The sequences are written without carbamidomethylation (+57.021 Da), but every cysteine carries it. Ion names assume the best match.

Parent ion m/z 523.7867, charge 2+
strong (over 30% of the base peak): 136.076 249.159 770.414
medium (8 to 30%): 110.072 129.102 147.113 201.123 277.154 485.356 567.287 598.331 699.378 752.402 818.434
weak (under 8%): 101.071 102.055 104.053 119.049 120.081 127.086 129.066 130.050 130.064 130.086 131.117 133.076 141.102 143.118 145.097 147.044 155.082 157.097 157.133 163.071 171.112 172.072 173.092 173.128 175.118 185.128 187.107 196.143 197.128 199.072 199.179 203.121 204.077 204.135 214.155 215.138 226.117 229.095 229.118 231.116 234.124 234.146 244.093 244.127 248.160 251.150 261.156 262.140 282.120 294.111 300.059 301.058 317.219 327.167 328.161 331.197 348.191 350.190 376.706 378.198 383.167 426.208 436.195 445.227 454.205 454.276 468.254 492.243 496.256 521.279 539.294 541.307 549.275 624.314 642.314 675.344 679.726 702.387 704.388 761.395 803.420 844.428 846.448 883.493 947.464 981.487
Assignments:
m/z 110.07: Imm-H
m/z 129.10: y1-H2O
m/z 130.09: y1-NH3
m/z 136.08: Imm-Y
m/z 143.12: internal-LG-CO
m/z 145.10: internal-AT-CO
m/z 147.11: y1
m/z 155.08: internal-AT-H2O
m/z 157.13: internal-IA-CO
m/z 171.11: internal-LG
m/z 173.09: internal-AT
m/z 185.13: internal-IA
m/z 187.11: y2-NH3
m/z 204.14: y2
m/z 249.16: a2
m/z 251.15: internal-HL
m/z 277.15: b2
m/z 282.12: internal-GSH
m/z 317.22: y3
m/z 348.19: b3
m/z 350.19: y7^2
m/z 376.71: y8-H2O^2
m/z 383.17: internal-TGSH
m/z 454.28: y4
m/z 541.31: y5
m/z 598.33: y6
m/z 699.38: y7
m/z 752.40: y8-H2O
m/z 770.41: y8
m/z 883.49: y9
Proposed peptide: YIATGSHLGK
Probability: 0.99
PTMs: none; Elemental formula: C47H75N13O14; Theoretical neutral mass: 1045.5556 Da; Explained intensity: 67%; Backbone bonds with an ion: 9 of 9; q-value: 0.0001; Source protein: Superkiller complex protein 8 (skic8, Q6P5M2); Position in protein: 120-129; Organism: Danio rerio; Stretches of unproven order: none

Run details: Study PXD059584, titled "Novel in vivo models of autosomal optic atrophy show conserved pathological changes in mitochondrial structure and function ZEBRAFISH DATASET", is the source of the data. The biological source of the sample is Danio rerio. Conditions of this sample: material: larval heads. Digest: trypsin. Note that the instrument was Q Exactive. Multiply charged fragments may be listed at their singly charged m/z, since the data were charge-deconvoluted.